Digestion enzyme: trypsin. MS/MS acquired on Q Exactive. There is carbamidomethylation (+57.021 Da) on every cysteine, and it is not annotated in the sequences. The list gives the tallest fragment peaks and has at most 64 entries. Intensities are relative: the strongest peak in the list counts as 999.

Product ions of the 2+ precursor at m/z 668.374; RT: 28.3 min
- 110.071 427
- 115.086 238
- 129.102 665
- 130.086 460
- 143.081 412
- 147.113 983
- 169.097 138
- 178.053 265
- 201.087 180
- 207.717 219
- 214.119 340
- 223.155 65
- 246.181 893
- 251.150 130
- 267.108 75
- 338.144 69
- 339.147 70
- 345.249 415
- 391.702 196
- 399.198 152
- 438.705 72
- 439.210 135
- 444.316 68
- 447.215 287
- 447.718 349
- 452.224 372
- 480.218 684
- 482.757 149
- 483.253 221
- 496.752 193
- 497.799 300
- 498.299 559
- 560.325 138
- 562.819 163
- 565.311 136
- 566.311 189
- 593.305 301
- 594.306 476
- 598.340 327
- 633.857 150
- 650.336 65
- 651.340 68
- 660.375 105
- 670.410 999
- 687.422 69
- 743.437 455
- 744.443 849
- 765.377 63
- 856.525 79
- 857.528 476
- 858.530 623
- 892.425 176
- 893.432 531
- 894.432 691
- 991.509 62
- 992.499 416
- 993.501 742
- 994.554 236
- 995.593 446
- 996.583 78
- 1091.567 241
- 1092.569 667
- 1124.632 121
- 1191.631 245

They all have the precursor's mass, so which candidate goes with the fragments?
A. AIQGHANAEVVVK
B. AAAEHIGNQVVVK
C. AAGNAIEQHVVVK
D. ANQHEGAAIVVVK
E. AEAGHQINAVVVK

B: AAAEHIGNQVVVK. In terms of matched b and y ions, the counts are 6 for A, 13 for B, 7 for C, 6 for D and 7 for E.

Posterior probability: 99%
Fragment ions: y1 (147.11), y2 (246.18), y3 (345.25), y4 (444.32), y7 (743.44), y8 (856.53), b2 (143.08), b3 (214.12), b5 (480.22), b6 (593.31), b7 (650.34), b9 (892.43), b10 (991.51), y1-H2O (129.10), y1-NH3 (130.09), a2 (115.09), a5 (452.22), a6 (565.31), int(AEH) (338.14), int(GNQV) (399.20), H immonium (110.07)